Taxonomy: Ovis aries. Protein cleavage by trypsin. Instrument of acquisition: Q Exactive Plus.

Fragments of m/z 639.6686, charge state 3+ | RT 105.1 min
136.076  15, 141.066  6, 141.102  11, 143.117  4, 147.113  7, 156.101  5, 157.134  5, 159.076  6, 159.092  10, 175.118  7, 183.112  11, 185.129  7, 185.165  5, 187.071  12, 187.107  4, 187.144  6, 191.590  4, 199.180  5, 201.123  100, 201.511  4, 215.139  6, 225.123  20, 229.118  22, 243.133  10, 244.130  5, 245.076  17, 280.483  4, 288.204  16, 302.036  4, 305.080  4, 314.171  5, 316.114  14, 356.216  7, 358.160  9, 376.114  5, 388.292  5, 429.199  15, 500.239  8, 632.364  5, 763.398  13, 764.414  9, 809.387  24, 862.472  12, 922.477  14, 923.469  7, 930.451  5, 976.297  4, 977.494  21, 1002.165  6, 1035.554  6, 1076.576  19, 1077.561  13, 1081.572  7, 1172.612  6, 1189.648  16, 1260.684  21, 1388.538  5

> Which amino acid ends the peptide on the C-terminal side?
It is lysine (K).

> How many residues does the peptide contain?
17 residues in total.

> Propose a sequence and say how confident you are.
DLADEIALVDVMEDKLK
Est. probability: 99%

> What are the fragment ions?
y1 = 147.113 | y3 = 388.292 | y5 = 632.364 | y6 = 763.398 | y7 = 862.472 | y8 = 977.494 | y9 = 1076.576 | y10 = 1189.648 | y11 = 1260.684 | b2 = 229.118 | y10-NH3 = 1172.612 | b9-H2O = 922.477 | a2 = 201.123 | int. LA-CO = 157.134 | int. AD-CO = 159.076 | int. LA = 185.129 | int. AD = 187.071 | int. EI-CO = 215.139 | int. EI-H2O = 225.123 | int. EI = 243.133 | int. DK = 244.130 | int. DE = 245.076 | int. EIA = 314.171 | int. ADE = 316.114 | int. DEI = 358.160 | int. MED = 376.114 | int. LADE = 429.199

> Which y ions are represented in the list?
y1, y3, y5, y6, y7, y8, y9, y10 and y11.

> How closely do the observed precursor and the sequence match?
The theoretical value, m/z 639.6677, yields a relative error of +1.4 ppm.